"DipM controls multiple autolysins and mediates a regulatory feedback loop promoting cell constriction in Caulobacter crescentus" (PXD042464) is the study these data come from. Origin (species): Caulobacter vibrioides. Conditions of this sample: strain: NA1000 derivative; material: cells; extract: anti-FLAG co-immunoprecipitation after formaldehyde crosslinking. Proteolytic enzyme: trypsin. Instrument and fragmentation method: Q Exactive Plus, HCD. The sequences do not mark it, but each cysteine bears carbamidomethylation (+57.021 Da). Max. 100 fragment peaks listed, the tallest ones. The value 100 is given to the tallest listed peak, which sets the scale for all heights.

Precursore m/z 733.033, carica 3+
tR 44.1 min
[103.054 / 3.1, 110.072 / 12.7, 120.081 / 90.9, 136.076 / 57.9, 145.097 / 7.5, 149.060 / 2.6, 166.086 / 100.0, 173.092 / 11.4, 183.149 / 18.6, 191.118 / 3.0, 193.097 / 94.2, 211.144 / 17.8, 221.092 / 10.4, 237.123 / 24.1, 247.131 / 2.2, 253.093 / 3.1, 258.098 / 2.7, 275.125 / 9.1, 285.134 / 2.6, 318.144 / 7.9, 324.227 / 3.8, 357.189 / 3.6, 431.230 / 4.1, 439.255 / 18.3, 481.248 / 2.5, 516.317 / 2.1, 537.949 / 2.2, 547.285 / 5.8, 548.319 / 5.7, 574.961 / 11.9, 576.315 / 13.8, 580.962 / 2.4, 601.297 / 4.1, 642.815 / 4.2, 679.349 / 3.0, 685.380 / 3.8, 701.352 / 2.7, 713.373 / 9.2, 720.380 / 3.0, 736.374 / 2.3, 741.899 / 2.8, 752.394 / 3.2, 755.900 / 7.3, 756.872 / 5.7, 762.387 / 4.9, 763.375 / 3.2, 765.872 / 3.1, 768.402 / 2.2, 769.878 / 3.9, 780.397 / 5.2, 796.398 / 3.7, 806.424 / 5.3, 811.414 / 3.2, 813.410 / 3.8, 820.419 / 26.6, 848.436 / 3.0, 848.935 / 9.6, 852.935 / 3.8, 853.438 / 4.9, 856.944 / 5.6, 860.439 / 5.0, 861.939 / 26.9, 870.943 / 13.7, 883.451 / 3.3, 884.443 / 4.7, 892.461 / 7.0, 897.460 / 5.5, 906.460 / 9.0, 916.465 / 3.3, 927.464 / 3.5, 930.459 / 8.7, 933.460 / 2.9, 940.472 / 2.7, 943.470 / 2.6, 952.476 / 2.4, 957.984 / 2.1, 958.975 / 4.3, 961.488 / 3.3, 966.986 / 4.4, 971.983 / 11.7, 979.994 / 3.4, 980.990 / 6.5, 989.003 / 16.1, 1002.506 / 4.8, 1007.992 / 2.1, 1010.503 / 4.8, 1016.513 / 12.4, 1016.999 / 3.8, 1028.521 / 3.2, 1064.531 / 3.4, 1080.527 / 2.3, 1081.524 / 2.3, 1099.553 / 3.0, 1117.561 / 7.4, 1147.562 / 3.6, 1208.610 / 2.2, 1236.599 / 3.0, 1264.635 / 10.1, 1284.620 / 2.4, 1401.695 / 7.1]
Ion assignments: y1 at 166.09, a2 at 193.10, immonium F at 120.08, immonium Y at 136.08, y2 at 237.12, internal PL-28 at 183.15, internal PLLD at 439.26, internal PL at 211.14, y18^2 at 989.00, internal PLLDH at 576.32, immonium H at 110.07, y10 at 1016.51, b18-18^2 at 971.98, internal TA at 173.09, b2 at 221.09, y12 at 1264.64, internal PLLDHH at 713.37, internal HH at 275.13, b17^2 at 930.46, b3 at 318.14, internal TA-28 at 145.10, y11 at 1117.56, y13 at 1401.70, b18^2 at 980.99, b16-18^2 at 856.94, b4 at 431.23, y14^2 at 769.88, internal PLL at 324.23, b7 at 796.40, y18-18^2 at 979.99, internal DH at 253.09, y11-18 at 1099.55, b8 at 933.46, y13^2 at 701.35, y17^2 at 940.47, internal HF at 285.13, b9 M+1 at 1081.52, b9 at 1080.53, a7 at 768.40, internal HH-28 at 247.13, b19-17^2 at 1007.99
Matches:
#1 GYPLLDHHFTPRPGAAETAF (very high, 99%)
Modified residues: none
Elemental formula: C102H145N27O28
Monoisotopic mass: 2196.0752 Da
From protein: Soluble lytic murein transglycosylase SdpA (sdpA, A0A0H3C7P1)
Species: Caulobacter vibrioides
Measured neutral mass: 2196.077 Da
Specificity: one end was not made by the enzyme
Stretches of unproven order: G1-Y2, L5-D6, P11-E17